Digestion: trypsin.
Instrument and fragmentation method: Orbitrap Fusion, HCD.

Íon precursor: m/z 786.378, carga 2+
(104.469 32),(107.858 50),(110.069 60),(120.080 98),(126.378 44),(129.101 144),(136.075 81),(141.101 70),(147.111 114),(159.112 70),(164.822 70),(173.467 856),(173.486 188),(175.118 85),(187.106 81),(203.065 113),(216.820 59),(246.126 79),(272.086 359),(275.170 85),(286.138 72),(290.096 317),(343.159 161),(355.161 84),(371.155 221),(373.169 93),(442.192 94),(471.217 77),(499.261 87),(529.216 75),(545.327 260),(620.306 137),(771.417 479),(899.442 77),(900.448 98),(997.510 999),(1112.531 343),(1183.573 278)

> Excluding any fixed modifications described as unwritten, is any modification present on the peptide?
The answer is no.

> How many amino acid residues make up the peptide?
The peptide is 15 residues long.

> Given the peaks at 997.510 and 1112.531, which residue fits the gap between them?
They sit 115.021 apart, and that matches aspartate (D) (residue mass 115.027).

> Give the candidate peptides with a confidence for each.
SDSVADPEPEPTLSK
Probability: 99%

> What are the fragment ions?
y9 at 997.510, y7 at 771.417, b3-H2O at 272.086, y10 at 1112.531, b3 at 290.096, y11 at 1183.573, y5 at 545.327, b4-H2O at 371.155, y1-H2O at 129.101, y1 at 147.111, b2 at 203.065, y8 at 900.448, b5-H2O at 442.192, int. DSVA at 373.169, y9^2+ at 499.261, int. SV at 187.106, int. VAD at 286.138, int. SV-CO at 159.112

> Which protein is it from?
Eukaryotic translation initiation factor 5B (ROHU_036135, A0A498N8A7), residues 78 to 92.

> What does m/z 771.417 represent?
m/z: 771.417 | Ion: y7 | Description: the last 7 residues (PEPTLSK), charge 1+